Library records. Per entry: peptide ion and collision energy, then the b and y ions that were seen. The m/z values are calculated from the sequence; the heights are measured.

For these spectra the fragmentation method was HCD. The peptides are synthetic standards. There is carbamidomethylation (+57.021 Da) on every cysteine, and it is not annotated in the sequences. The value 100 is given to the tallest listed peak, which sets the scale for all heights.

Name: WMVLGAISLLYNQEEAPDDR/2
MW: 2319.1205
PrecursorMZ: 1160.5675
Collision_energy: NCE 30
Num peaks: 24
175.119 33 y1
290.146 69 y2
318.127 100 b2
417.195 52 b3
502.226 75 y4
530.280 4 b4
573.263 44 y5
587.301 4 b5
658.338 31 b6
702.305 23 y6
771.422 12 b7
831.348 17 y7
858.454 4 b8
959.406 13 y8
971.538 4 b9
1073.449 39 y9
1084.622 3 b10
1236.513 76 y10
1349.597 50 y11
1462.681 21 y12
1549.713 65 y13
1662.797 23 y14
1790.856 19 y16
1903.940 4 y17

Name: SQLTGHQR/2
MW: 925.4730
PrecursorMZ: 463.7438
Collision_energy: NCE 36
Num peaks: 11
175.119 66 y1
216.098 85 b2
249.133 3 y4 2+
299.656 8 y5 2+
303.178 14 y2
329.182 4 b3
356.198 2 y6 2+
440.236 9 y3
497.258 47 y4
598.306 100 y5
711.390 90 y6

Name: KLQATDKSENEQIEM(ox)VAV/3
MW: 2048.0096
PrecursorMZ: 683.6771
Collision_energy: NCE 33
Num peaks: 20
118.086 47 y1
189.123 76 y2
242.186 11 b2
288.192 4 y3
370.245 17 b3
441.282 15 b4
501.267 4 b9 2+
542.330 12 b5
558.288 8 b10 2+
622.810 24 b11 2+
657.357 21 b6
686.839 100 b12 2+
743.381 67 b13 2+
785.452 7 b7
807.902 79 b14 2+
881.420 39 b15 2+
930.954 6 b16 2+
1001.526 6 b9
1244.612 4 b11
1372.670 3 b12

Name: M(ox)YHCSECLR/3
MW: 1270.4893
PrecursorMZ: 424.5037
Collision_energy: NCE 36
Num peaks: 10
175.119 77 y1
224.620 2 y3 2+
288.203 50 y2
311.106 11 b2
448.165 4 b3
448.234 100 y3
481.203 3 y7 2+
577.276 42 y4
664.308 34 y5
824.339 22 y6

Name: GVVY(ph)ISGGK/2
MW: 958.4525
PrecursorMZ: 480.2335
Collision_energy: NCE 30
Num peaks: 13
147.113 4 y1
157.097 31 b2
204.134 6 y2
256.166 8 b3
261.156 18 y3
348.188 41 y4
402.189 60 y7 2+
451.723 2 y8 2+
461.272 41 y5
499.195 4 b4
704.302 85 y6
803.370 100 y7
813.354 1 b8

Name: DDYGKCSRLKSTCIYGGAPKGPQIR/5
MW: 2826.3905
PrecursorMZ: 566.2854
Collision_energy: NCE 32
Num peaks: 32
175.119 8 y1
231.061 12 b2
257.161 6 y4 2+
265.833 1 y7 3+
285.672 5 y5 2+
288.203 3 y2
349.719 5 y6 2+
381.880 5 y11 3+
394.124 2 b3
398.245 62 y7 2+
416.262 3 y3
433.764 7 y8 2+
451.146 1 b4
462.275 14 y9 2+
490.785 100 y10 2+
491.706 1 b8 2+
513.314 11 y4
524.570 5 b13 3+
562.264 2 b14 3+
570.336 38 y5
572.317 69 y11 2+
612.296 3 b10 2+
628.859 6 y12 2+
655.812 1 b11 2+
698.431 6 y6
706.335 2 b12 2+
708.874 1 y13 2+
750.393 2 y20 3+
786.351 9 b13 2+
795.484 13 y7
842.893 5 b14 2+
980.564 1 y10

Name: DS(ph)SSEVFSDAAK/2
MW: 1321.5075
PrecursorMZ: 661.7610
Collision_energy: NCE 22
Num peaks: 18
147.113 8 y1
218.150 7 y2
283.033 9 b2
289.187 7 y3
370.065 4 b3
404.214 8 y4
457.097 4 b4
491.246 36 y5
520.748 1 y10 2+
586.139 10 b5
638.314 100 y6
685.208 6 b6
737.383 50 y7
832.276 2 b7
866.425 28 y8
953.457 25 y9
1040.490 9 y10
1105.372 1 b10

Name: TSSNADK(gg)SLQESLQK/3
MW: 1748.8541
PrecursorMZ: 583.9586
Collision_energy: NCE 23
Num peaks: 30
147.113 5 y1
189.087 31 b2
275.171 3 y2
366.698 5 y6 2+
388.255 3 y3
390.162 2 b4
409.686 2 b7 2+
423.240 4 y7 2+
453.202 2 b8 2+
461.199 5 b5
466.756 2 y8 2+
475.287 11 y4
509.744 5 b9 2+
573.773 4 b10 2+
576.226 5 b6
587.825 8 y9 2+
604.330 25 y5
638.294 2 b11 2+
645.338 13 y10 2+
680.857 16 y11 2+
732.389 45 y6
737.878 17 y12 2+
781.394 100 y13 2+
802.382 2 b14 2+
818.364 4 b7
824.910 22 y14 2+
845.473 8 y7
905.396 5 b8
932.505 10 y8
1018.480 2 b9

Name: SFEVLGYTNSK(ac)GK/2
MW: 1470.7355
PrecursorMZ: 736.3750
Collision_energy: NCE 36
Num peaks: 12
147.113 24 y1
235.108 98 b2
364.150 100 b3
374.240 30 y3
461.272 32 y4
463.219 8 b4
575.315 16 y5
676.362 29 y6
839.426 7 y7
896.447 77 y8
1009.531 37 y9
1108.600 6 y10